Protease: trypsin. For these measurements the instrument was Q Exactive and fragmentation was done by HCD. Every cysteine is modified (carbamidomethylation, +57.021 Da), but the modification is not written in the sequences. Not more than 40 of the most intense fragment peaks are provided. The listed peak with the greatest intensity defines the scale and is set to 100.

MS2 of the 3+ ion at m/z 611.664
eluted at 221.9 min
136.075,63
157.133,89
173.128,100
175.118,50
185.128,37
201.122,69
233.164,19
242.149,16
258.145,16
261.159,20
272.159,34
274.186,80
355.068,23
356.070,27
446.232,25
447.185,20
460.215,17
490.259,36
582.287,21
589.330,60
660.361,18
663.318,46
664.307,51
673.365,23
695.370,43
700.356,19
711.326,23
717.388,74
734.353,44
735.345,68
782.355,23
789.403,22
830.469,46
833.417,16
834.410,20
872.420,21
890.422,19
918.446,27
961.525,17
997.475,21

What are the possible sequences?
  SLATPYADALLQVTDVR	high, 99%

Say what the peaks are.
* 136.075 = imm. Y
* 157.133 = internal LA-28
* 173.128 = a2
* 175.118 = y1
* 185.128 = internal LA
* 201.122 = b2
* 242.149 = internal LQ
* 272.159 = b3
* 274.186 = y2
* 447.185 = internal PYAD
* 490.259 = y4
* 589.330 = y5
* 700.356 = y6-17
* 717.388 = y6
* 830.469 = y7
* 890.422 = b9

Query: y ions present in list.
y1, y2, y4, y5, y6 and y7.